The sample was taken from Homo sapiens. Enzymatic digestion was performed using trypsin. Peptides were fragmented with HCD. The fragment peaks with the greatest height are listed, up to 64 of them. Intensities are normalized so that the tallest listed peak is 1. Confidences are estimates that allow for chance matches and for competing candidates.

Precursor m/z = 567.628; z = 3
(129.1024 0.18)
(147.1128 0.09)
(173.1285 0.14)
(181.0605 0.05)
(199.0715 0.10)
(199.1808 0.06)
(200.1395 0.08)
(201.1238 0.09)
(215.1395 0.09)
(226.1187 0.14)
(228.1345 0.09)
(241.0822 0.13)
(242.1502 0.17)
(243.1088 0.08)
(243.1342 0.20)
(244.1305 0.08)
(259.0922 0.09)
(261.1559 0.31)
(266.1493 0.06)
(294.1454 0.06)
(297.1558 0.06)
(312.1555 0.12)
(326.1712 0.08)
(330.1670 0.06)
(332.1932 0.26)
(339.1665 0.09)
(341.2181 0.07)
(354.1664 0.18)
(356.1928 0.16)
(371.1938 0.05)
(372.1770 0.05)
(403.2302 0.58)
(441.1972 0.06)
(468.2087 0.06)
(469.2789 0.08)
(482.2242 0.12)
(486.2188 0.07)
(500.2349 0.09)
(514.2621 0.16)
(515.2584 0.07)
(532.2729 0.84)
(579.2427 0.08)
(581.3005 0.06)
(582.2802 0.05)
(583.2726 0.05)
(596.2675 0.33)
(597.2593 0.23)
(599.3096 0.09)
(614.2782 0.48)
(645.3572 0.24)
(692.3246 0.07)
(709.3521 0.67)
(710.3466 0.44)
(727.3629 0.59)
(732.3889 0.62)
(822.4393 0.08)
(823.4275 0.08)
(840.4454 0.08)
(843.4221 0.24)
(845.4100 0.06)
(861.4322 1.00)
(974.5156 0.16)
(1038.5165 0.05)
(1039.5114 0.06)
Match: EELQNLIQ[Deamidated]SLEAANK
How sure: 0.99
Lower-ranked matches: none
Modifications: deamidation on Q8; Calculated mass: 1699.8628 Da; Matched intensity: 82%; Bond coverage: 13 of 14; Species: Homo sapiens; Measured neutral mass: 1699.862 Da
Ion assignments: 129.10 y1-H2O, 147.11 y1, 173.13 internal SL-CO, 200.14 internal NL-CO, 201.12 internal SL, 215.14 internal EL-CO, 228.13 internal NL, 241.08 b2-H2O, 242.15 internal LQ, 243.11 internal QN, 243.13 internal EL, 244.13 y2-NH3, 259.09 b2, 261.16 y2, 312.16 internal IQ[Deamidated]S-H2O, 330.17 internal IQ[Deamidated]S, 332.19 y3, 341.22 internal NLI, 354.17 b3-H2O, 356.19 internal LQN, 371.19 internal ELQ, 372.18 b3, 403.23 y4, 469.28 internal LQNL, 482.22 b4-H2O, 500.23 b4, 514.26 y5-H2O, 532.27 y5, 596.27 b5-H2O, 614.28 b5, 645.36 y6, 709.35 b6-H2O, 727.36 b6, 732.39 y7, 822.44 b7-H2O, 823.43 b7-NH3, 840.45 b7, 843.42 y8-H2O, 861.43 y8, 974.52 y9, 1038.52 b9-H2O, 1039.51 b9-H2O iso1